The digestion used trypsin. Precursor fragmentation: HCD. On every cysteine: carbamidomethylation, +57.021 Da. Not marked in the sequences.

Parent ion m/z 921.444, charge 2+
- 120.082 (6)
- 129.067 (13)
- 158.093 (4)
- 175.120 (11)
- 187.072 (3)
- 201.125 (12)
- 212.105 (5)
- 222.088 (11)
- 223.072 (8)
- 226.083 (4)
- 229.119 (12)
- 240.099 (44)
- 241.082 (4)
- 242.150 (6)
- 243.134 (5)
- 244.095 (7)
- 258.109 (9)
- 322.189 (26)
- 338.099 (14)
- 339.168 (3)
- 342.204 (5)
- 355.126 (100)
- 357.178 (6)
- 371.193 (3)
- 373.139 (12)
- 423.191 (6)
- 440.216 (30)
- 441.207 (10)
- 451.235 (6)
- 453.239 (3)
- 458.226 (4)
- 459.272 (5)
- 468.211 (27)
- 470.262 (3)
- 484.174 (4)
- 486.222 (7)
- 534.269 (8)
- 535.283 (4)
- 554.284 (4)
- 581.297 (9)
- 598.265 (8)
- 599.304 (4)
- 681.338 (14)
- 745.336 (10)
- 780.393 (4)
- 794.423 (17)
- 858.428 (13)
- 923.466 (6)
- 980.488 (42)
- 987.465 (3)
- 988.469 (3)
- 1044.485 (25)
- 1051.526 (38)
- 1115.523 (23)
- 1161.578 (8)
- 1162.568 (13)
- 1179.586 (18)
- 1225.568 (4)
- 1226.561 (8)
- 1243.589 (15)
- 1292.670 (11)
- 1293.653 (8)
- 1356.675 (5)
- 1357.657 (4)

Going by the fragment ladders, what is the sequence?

For precursor m/z 921.444 and charge 2+: neutral mass 1840.873 Da.

y series, read from the C-terminus, starting from water plus a proton (19.018):
y1 175.120: +156.102 = R
y2 322.189: +147.069 = F
y3 451.235: +129.046 = E
y4 598.265: +147.030 = M(+15.99)
y5 745.336: +147.071 = F
y6 858.428: +113.092 = L/I
y7 987.465: +129.037 = E
y8 1044.485: +57.020 = G
y9 1115.523: +71.038 = A
y10 1243.589: +128.066 = Q
y11 1356.675: +113.086 = L/I
Mass difference, last y ion to MH+: 485.21 = an unread stretch

b series read N-terminus first; origin at a proton (1.007):
b2 258.109: +257.102 = a gap that may be A + W, or C(+57.02) + P, or E + Q (this step gives no order)
b3 373.139: +115.030 = D
b4 486.222: +113.083 = L/I
b5 599.304: +113.082 = L/I

These singly charged ions give only part of the sequence: [257.102]DLLQAGELFM(+15.99)EFR. Any L could be I.

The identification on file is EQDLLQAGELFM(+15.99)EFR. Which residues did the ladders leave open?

257.102 Da is EQ, whose residues add up to 257.101.
Peptide mass: 1840.867 Da (calculated).

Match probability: 99%
Identified fragments: 120.082 is imm(F) | 129.067 is internal AG | 158.093 is y1-NH3 | 175.120 is y1 | 187.072 is internal GE | 201.125 is internal DL-CO | 229.119 is internal DL | 240.099 is b2-H2O | 241.082 is b2-NH3 | 242.150 is internal LQ | 243.134 is internal EL | 244.095 is internal QD | 258.109 is b2 | 322.189 is y2 | 342.204 is internal DLL | 355.126 is b3-H2O | 357.178 is internal QDL | 371.193 is internal AGEL | 373.139 is b3 | 451.235 is y3 | 458.226 is a4 | 468.211 is b4-H2O | 470.262 is internal QDLL | 486.222 is b4 | 534.269 is y4-CH4SO | 581.297 is b5-H2O | 598.265 is y4 | 599.304 is b5 | 681.338 is y5-CH4SO | 745.336 is y5 | 780.393 is b7-H2O | 794.423 is y6-CH4SO | 858.428 is y6 | 923.466 is y7-CH4SO | 980.488 is y8-CH4SO | 987.465 is y7 | 988.469 is y7 13C | 1044.485 is y8 | 1051.526 is y9-CH4SO | 1115.523 is y9 | 1179.586 is y10-CH4SO | 1225.568 is y10-H2O | 1226.561 is y10-NH3 | 1243.589 is y10 | 1292.670 is y11-CH4SO | 1356.675 is y11